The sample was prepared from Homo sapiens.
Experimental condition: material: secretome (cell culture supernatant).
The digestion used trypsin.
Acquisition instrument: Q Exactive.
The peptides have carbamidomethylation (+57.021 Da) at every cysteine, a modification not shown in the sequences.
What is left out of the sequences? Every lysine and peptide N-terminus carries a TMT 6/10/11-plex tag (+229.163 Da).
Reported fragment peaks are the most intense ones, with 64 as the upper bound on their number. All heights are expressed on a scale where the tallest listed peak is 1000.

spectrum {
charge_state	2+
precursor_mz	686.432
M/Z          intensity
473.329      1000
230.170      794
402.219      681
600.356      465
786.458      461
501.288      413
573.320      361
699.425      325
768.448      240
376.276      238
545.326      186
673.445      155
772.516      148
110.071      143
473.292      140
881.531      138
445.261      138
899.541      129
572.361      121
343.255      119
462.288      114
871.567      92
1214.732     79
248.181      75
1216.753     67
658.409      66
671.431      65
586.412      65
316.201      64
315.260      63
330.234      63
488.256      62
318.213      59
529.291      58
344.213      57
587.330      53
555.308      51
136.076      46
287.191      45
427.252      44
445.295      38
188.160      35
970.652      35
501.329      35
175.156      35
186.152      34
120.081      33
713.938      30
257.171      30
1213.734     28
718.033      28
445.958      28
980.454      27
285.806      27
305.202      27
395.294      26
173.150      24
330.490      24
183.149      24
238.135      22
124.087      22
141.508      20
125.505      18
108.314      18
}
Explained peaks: 230.170 is intact tag | 287.191 is b1 | 376.276 is y1 | 402.219 is b2 | 473.292 is a3 | 473.329 is y2 | 501.288 is b3 | 572.361 is a4 | 586.412 is y3 | 600.356 is b4 | 671.431 is a5 | 673.445 is y4 | 699.425 is b5 | 768.448 is b6-18 | 772.516 is y5 | 786.458 is b6 | 881.531 is b7-18 | 899.541 is b7 | 970.652 is y7
ID: GDVVVSLPK, firm
Modified residues: only the fixed ones | Molecular formula: C57[13C]8H112N12[15N]2O17 | Share of listed intensity explained: 68% | Bonds covered: 8 of 8 | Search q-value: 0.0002 | Protein: Neuroblast differentiation-associated protein AHNAK (AHNAK, Q09666) | Position in protein: 3687-3695 | Species: Homo sapiens | Neutral mass: 1370.849 Da | Residues the ladder does not order: none